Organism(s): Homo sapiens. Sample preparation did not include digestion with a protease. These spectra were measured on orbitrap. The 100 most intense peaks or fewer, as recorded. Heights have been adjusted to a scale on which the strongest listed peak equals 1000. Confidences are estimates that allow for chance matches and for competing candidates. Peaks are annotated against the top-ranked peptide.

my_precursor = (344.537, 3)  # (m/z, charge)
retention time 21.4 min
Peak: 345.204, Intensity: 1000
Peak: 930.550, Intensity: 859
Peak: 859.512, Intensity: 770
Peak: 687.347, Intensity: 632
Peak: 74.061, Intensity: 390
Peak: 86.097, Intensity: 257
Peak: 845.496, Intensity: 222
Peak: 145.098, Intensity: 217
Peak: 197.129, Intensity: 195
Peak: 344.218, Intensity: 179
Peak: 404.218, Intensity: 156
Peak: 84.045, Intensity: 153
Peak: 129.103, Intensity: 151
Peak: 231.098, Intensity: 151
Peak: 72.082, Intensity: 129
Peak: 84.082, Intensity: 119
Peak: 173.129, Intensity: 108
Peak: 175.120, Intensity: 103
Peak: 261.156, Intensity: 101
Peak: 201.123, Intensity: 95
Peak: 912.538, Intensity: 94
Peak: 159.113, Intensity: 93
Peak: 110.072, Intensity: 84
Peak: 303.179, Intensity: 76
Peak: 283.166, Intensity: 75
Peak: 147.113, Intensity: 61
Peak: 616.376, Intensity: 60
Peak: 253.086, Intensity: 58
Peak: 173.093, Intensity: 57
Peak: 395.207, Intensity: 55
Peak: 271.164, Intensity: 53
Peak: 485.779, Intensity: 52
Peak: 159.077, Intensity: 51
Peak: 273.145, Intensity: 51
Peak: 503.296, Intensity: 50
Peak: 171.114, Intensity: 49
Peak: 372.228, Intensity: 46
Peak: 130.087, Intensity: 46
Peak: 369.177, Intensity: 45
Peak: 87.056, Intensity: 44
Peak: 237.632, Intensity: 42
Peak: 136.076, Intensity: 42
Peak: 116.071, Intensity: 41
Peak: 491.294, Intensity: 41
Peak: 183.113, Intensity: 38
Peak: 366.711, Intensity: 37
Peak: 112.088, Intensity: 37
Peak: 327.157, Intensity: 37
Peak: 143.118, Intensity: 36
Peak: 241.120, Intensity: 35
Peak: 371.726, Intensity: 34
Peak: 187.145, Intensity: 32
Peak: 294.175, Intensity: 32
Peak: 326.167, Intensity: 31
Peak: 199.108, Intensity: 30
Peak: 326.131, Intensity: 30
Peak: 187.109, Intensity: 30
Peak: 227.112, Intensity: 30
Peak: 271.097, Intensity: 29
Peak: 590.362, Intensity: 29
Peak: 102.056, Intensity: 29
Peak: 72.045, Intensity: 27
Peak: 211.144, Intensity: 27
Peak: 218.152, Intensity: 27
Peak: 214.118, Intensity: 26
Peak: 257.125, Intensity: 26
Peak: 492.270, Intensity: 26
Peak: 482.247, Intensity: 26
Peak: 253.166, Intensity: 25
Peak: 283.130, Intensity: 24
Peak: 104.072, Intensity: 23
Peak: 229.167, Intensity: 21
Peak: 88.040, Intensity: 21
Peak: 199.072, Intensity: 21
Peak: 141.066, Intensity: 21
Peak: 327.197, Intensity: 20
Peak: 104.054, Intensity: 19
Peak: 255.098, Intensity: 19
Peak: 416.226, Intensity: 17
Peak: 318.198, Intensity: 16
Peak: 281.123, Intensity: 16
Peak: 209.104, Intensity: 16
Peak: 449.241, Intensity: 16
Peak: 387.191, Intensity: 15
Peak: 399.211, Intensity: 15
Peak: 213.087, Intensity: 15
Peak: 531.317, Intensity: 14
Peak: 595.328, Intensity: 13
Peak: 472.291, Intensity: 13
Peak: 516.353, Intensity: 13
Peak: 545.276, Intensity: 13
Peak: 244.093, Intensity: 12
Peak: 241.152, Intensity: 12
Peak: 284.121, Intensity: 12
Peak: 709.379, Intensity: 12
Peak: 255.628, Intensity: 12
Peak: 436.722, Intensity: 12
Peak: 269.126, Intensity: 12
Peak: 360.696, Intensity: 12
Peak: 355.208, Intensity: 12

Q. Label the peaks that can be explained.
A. 72.082 immonium V | 74.061 a1 | 84.045 immonium Q-NH3 | 86.097 immonium L/I | 112.088 immonium R-NH3 | 141.066 int AS-H2O | 145.098 a2 | 159.077 int AS | 173.093 b2 | 173.129 int VT-CO | 175.120 y1 | 183.113 int VT-H2O | 201.123 int VT | 303.179 y2 | 416.226 b4 | 503.296 y4 | 616.376 y5 | 859.512 y7 | 912.538 y8-H2O | 930.550 y8

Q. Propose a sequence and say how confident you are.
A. TASRLVTQR (0.99)

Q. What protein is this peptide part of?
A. Enoyl-CoA delta isomerase 1, mitochondrial (ECI1, P42126), residues 262 to 270.

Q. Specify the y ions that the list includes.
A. y1, y2, y4, y5, y7 and y8.

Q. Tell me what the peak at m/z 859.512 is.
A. m/z 859.512 is assigned as y7, that is, the last 7 residues (SRLVTQR), charge 1+.